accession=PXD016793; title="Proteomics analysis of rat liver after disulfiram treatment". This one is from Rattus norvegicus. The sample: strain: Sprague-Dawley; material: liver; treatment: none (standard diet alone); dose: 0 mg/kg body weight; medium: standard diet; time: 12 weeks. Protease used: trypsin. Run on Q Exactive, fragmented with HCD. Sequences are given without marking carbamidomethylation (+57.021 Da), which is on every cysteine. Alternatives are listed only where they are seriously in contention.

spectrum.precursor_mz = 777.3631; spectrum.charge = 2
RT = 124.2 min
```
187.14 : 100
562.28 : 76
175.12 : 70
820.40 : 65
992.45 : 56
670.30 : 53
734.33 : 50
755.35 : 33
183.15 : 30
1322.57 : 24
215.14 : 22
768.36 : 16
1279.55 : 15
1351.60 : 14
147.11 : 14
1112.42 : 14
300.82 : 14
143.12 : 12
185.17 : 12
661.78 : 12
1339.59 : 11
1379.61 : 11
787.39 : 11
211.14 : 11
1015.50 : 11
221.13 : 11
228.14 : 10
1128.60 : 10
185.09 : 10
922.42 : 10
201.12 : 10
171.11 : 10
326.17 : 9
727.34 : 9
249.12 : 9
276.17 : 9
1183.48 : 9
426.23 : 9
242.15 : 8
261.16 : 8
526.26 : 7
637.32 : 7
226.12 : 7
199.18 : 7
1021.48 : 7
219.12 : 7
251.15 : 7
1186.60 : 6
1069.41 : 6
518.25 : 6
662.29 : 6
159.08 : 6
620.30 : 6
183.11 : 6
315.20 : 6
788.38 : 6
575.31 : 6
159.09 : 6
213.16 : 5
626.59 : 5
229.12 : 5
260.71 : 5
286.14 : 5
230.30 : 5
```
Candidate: TIPIDGDFFSYTR with a sodium ion in place of a proton (+21.982 Da); the site is not settled (prob. 90%)
Source protein: Aldehyde dehydrogenase, mitochondrial (Aldh2, P11884) | Position in protein: 162-174 | Protein's organism: Rattus norvegicus
Ions assigned:
mz,ion
175.12,y1+
183.15,internal IP-CO
187.14,a2+
211.14,internal IP
215.14,b2+
276.17,y2+
526.26,y4+
562.28,b5+
670.30,y11++
734.33,b7+
768.36,precursor-H2O++
820.40,y6+
992.45,y8+
1112.42,y9-NH3+
1322.57,y11-NH3+
1339.59,y11+
1379.61,b12+